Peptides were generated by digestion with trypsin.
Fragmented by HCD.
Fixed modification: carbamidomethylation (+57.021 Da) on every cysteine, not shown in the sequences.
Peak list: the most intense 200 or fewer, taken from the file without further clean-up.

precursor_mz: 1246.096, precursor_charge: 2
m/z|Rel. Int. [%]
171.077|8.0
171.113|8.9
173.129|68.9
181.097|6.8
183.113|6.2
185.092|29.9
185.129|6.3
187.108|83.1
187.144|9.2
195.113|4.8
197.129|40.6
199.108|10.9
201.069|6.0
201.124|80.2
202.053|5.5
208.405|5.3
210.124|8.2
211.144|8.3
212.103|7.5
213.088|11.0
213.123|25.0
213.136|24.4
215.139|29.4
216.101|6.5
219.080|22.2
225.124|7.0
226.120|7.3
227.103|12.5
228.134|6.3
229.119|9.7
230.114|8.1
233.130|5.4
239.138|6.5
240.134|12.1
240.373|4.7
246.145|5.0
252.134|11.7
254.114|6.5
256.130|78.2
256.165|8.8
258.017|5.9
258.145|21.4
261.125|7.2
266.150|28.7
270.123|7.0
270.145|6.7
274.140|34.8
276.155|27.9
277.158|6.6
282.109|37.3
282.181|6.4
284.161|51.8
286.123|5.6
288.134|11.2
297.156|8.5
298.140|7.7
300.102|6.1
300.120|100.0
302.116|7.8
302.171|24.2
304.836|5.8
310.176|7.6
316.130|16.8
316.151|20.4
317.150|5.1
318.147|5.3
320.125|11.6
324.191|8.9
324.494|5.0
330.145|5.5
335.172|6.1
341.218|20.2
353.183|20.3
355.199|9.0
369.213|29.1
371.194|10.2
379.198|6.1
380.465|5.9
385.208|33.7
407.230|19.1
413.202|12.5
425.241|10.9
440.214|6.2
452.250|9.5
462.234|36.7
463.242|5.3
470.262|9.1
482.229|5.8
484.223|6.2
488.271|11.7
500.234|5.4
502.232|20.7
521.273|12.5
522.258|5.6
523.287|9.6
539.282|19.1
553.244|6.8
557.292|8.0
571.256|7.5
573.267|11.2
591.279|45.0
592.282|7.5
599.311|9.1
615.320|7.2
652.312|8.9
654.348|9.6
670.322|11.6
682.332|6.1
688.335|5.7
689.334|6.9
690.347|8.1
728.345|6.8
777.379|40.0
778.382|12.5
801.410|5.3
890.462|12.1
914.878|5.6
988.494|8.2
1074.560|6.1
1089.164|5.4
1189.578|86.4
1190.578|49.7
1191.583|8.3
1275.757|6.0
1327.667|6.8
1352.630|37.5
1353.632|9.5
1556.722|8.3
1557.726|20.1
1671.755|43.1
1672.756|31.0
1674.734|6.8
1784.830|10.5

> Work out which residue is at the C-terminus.
K (lysine).

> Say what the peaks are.
276.155 y2, 462.234 y3, 591.279 y4, 690.347 y5, 777.379 y6, 890.462 y7, 1189.578 y10, 1352.630 y11, 1556.722 y13, 187.108 b2, 258.145 y2-H2O, 573.267 y4-H2O, 282.181 b3-H2O, 282.109 int. PSD-H2O, 284.161 int. SLT-H2O, 298.140 int. SDI-H2O, 300.120 int. PSD, 302.171 int. SLT, 316.151 int. SDI, 413.202 int. PSDI, 500.234 int. PSDIS, 502.232 int. SVEW, 277.158 y2 iso1, 463.242 y3 iso1, 592.282 y4 iso1, 778.382 y6 iso1, 1190.578 y10 iso1, 1191.583 y10 iso2, 1353.632 y11 iso1

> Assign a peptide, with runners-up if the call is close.
VSLTCM(+15.99)INGFYPSDISVEWEK (strong, 90%)

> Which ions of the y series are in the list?
y2, y3, y4, y5, y6, y7, y10, y11 and y13.

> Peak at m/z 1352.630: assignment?
The ion at m/z 1352.630 is y11, corresponding to the last 11 residues (YPSDISVEWEK), charge 1+.